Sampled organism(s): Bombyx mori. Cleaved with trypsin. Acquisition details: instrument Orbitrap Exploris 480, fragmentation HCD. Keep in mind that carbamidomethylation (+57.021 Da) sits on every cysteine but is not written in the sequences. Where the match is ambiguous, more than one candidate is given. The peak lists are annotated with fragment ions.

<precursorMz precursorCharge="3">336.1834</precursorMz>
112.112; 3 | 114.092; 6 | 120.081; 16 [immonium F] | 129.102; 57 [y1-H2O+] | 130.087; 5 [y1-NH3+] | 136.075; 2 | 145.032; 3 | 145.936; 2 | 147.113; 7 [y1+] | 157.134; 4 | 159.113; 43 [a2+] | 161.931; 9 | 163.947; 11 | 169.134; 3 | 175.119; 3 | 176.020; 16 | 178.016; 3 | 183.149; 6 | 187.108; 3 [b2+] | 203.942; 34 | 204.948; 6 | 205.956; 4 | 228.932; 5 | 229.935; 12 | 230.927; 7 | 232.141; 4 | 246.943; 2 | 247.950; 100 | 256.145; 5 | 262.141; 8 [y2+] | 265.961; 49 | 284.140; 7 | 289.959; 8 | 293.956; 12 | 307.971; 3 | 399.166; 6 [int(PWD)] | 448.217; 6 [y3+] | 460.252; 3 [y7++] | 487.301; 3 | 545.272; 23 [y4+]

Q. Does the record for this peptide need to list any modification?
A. None to report.

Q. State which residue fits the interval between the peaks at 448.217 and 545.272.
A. They sit 97.055 apart, and that matches proline (P) (residue mass 97.053).

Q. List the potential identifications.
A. SVFKPWDK
Probability: 0.99

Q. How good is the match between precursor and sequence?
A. That is an error of 0.0 ppm, since the calculated m/z is 336.1834.

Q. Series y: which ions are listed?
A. y1, y2, y3, y4 and y7.

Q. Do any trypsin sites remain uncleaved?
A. No missed sites.